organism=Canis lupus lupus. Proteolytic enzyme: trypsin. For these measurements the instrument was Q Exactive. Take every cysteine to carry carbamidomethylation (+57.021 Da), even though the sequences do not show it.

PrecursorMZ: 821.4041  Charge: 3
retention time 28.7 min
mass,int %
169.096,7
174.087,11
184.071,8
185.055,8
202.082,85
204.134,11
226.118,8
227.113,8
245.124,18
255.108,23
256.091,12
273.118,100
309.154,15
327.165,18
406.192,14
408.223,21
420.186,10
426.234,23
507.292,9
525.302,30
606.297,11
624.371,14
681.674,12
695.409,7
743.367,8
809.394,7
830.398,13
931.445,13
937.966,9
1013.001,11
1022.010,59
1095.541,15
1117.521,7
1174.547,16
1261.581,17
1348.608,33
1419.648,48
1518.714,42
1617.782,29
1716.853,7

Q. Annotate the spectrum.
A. 273.118 (b3), 202.082 (b2), 1022.010 (y21 2+), 1419.648 (y14), 1518.714 (y15), 1348.608 (y13), 525.302 (int. PAGTVV), 1617.782 (y16), 426.234 (int. PAGTV), 255.108 (b3-H2O), 245.124 (a3), 327.165 (int. PAGT), 1261.581 (y12), 1174.547 (y11), 1095.541 (y22 2+), 406.192 (y4), 931.445 (y9), 830.398 (y8), 256.091 (b3-NH3), 204.134 (y2), 174.087 (a2), 1013.001 (y21-H2O 2+), 420.186 (b4), 937.966 (y19 2+), 743.367 (y7), 184.071 (b2-H2O), 185.055 (b2-NH3), 226.118 (int. PAG), 1716.853 (y17), 809.394 (y16 2+), 1117.521 (y10), 169.096 (int. PA)

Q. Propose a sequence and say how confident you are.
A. NSAFPAGTVVVASSGWTSHSISDGK, probability 99%

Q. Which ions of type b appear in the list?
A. b2, b3 and b4.

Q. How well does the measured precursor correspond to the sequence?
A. The theoretical value, m/z 821.4031, yields a relative error of +1.3 ppm.